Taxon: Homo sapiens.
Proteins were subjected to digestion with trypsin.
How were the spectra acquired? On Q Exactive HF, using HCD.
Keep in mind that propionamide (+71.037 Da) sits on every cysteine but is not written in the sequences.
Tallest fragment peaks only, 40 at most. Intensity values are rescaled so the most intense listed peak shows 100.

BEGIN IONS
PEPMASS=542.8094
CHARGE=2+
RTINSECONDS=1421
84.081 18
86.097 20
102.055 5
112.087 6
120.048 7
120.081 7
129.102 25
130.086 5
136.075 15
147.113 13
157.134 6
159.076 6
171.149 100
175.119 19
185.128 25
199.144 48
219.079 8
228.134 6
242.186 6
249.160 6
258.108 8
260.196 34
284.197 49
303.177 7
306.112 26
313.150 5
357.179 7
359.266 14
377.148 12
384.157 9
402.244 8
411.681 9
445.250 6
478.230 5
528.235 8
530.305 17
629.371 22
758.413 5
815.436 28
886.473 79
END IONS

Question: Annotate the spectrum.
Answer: a2 = 171.149 | y8 = 886.473 | b2 = 199.144 | y7 = 815.436 | y5 = 629.371 | y1 = 175.119 | y4 = 530.305 | y3 = 402.244 | internal AGE = 258.108 | y2 = 303.177 | internal EVQ = 357.179 | a3 = 242.186 | imm. R-NH3 = 112.087 | internal VQ = 228.134 | y6 = 758.413 | imm. E = 102.055

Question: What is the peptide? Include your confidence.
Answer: VVAGEVQVQR [very high]

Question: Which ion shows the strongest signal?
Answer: The ion a2 accounts for m/z 171.149: the first 2 residues (VV), charge 1+, minus CO.

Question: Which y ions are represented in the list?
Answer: y1, y2, y3, y4, y5, y6, y7 and y8.